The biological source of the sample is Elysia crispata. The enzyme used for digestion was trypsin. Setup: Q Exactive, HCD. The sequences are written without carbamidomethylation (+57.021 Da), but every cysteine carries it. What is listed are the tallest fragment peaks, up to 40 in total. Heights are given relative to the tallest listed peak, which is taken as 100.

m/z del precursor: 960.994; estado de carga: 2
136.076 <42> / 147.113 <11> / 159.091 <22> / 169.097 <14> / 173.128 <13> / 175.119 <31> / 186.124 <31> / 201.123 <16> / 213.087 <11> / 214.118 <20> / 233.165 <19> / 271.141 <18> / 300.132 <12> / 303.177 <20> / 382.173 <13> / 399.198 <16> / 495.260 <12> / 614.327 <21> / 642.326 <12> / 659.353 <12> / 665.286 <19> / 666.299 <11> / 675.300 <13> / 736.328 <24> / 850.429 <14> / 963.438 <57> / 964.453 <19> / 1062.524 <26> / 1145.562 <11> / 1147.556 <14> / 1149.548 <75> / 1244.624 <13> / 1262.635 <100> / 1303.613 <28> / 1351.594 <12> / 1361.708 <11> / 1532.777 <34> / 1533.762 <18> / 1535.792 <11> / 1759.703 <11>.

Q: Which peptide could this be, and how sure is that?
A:
1. LFQGNVLSVNLACCGIR [confident, 99%]

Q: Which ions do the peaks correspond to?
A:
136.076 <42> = unknown / 147.113 <11> = unknown / 159.091 <22> = unknown / 169.097 <14> = unknown / 173.128 <13> = LS-CO internal / 175.119 <31> = y1 / 186.124 <31> = NV-CO internal / 201.123 <16> = LS internal / 213.087 <11> = unknown / 214.118 <20> = NV internal / 233.165 <19> = a2 / 271.141 <18> = GNV internal / 300.132 <12> = QGN internal / 303.177 <20> = unknown / 382.173 <13> = unknown / 399.198 <16> = QGNV internal / 495.260 <12> = unknown / 614.327 <21> = unknown / 642.326 <12> = b6-NH3 / 659.353 <12> = b6 / 665.286 <19> = y5 / 666.299 <11> = unknown / 675.300 <13> = unknown / 736.328 <24> = y6 / 850.429 <14> = unknown / 963.438 <57> = y8 / 964.453 <19> = unknown / 1062.524 <26> = y9 / 1145.562 <11> = unknown / 1147.556 <14> = unknown / 1149.548 <75> = y10 / 1244.624 <13> = y11-H2O / 1262.635 <100> = y11 / 1303.613 <28> = unknown / 1351.594 <12> = unknown / 1361.708 <11> = y12 / 1532.777 <34> = y14 / 1533.762 <18> = unknown / 1535.792 <11> = unknown / 1759.703 <11> = unknown.

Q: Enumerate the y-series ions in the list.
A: y1, y5, y6, y8, y9, y10, y11, y12 and y14.